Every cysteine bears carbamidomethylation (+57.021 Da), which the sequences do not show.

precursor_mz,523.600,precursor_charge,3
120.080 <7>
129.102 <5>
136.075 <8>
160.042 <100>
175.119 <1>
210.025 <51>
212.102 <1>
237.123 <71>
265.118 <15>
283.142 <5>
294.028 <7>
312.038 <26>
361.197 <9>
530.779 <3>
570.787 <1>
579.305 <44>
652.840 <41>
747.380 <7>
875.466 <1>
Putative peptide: TYFPNAKKEEWR
Certainty: 99%
Modifications: none | Chemical formula: C73H105N19O20 | Calculated mass: 1567.7783 Da | Backbone bonds with an ion: 7 of 11 | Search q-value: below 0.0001 | Neutral mass: 1567.778 Da | Residues whose order the peaks leave open: T1-Y2, N5-A6, K8-E10
Assignments: {"imm(F)": 120.080, "imm(Y)": 136.075, "y1": 175.119, "internal PN": 212.102, "a2": 237.123, "b2": 265.118, "internal PNA": 283.142, "y2": 361.197, "y8²⁺": 530.779, "y9-NH3²⁺": 570.787, "y9²⁺": 579.305, "y10²⁺": 652.840, "y5": 747.380, "y6": 875.466}

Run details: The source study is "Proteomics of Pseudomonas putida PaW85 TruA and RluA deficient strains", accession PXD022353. The specimen is from Pseudomonas putida KT2440. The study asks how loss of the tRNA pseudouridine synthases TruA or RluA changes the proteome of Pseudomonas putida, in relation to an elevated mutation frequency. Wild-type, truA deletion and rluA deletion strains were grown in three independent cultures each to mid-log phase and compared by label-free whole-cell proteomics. Digestion was done with trypsin. Acquisition was done on LTQ Orbitrap XL.